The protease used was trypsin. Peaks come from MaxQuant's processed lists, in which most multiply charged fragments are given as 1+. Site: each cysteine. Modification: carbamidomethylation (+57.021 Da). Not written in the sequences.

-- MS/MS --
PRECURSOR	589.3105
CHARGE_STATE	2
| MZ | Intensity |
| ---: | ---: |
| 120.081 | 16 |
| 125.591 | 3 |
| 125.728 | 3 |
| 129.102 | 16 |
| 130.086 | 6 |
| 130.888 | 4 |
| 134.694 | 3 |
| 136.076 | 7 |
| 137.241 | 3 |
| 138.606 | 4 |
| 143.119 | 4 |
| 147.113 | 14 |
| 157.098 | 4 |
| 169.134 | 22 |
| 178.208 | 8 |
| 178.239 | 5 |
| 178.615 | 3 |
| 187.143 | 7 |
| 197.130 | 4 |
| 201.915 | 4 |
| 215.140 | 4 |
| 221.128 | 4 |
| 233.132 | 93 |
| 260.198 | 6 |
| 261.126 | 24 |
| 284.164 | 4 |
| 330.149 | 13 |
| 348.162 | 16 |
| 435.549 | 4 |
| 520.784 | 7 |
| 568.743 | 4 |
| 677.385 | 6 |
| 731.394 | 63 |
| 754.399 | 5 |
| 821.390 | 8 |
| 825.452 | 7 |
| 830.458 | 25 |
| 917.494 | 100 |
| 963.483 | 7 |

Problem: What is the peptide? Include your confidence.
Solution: M(+15.99)ISVGADDLLK
Confidence in the match: high, 99%

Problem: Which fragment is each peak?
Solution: y1 at 147.113; y2 at 260.198; y7 at 731.394; y8 at 830.458; y9 at 917.494; b2 at 261.126; b3 at 348.162; y1-H2O at 129.102; y1-NH3 at 130.086; b2-CH4SO at 197.130; b3-H2O at 330.149; a2 at 233.132; internal VG at 157.098

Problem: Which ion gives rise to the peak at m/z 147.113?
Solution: Ion y1 is the peak at m/z 147.113: the last residue (K), charge 1+.

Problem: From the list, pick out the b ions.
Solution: b2 and b3.

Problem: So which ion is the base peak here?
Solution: It is y9 at m/z 917.494: the last 9 residues (SVGADDLLK), charge 1+.

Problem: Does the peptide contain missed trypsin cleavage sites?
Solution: None.